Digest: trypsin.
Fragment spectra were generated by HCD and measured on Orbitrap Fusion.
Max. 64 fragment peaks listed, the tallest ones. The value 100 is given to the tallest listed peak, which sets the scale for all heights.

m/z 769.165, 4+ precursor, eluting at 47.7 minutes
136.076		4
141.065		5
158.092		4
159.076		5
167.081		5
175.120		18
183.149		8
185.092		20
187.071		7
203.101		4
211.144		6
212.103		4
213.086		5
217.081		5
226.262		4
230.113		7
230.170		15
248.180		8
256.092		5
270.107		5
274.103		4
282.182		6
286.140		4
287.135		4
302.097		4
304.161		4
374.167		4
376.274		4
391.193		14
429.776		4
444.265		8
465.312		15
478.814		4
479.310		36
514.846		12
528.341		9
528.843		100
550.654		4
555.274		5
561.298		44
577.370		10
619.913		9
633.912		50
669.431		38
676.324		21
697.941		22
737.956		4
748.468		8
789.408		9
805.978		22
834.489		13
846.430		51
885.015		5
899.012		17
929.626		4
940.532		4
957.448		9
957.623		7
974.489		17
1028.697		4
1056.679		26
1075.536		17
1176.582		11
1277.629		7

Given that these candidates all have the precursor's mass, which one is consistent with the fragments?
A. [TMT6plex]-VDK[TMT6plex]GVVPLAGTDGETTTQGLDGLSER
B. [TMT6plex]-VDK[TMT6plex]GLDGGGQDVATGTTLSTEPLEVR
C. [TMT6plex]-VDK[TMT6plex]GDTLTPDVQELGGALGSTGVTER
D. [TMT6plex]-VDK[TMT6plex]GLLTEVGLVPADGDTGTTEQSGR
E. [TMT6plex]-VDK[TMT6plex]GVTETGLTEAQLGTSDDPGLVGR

A, [TMT6plex]-VDK[TMT6plex]GVVPLAGTDGETTTQGLDGLSER. The matched b and y ions number 24 for A, 3 for B, 5 for C, 3 for D and 5 for E.

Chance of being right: 99%
Identified fragments: 175.120 -> y1, 304.161 -> y2, 391.193 -> y3, 561.298 -> y5, 676.324 -> y6, 789.408 -> y7, 846.430 -> y8, 974.489 -> y9, 1075.536 -> y10, 1176.582 -> y11, 1277.629 -> y12, 444.265 -> b2, 429.776 -> b4(2+), 479.310 -> b5(2+), 1056.679 -> b6, 528.843 -> b6(2+), 577.370 -> b7(2+), 633.912 -> b8(2+), 669.431 -> b9(2+), 697.941 -> b10(2+), 748.468 -> b11(2+), 805.978 -> b12(2+), 834.489 -> b13(2+), 899.012 -> b14(2+), 158.092 -> y1-NH3, 287.135 -> y2-NH3, 374.167 -> y3-NH3, 940.532 -> b15-H2O(2+), 141.065 -> internal GT-H2O, 159.076 -> internal GT, 183.149 -> internal PL-CO, 185.092 -> internal TT-H2O, 187.071 -> internal GE, 203.101 -> internal TT, 211.144 -> internal PL, 212.103 -> internal TQ-H2O, 217.081 -> internal TD, 230.113 -> internal TQ, 256.092 -> internal GTD-H2O, 274.103 -> internal GTD, 282.182 -> internal PLA, 286.140 -> internal GLD, 302.097 -> internal DGE, 555.274 -> internal PLAGTD, 230.170 -> intact tag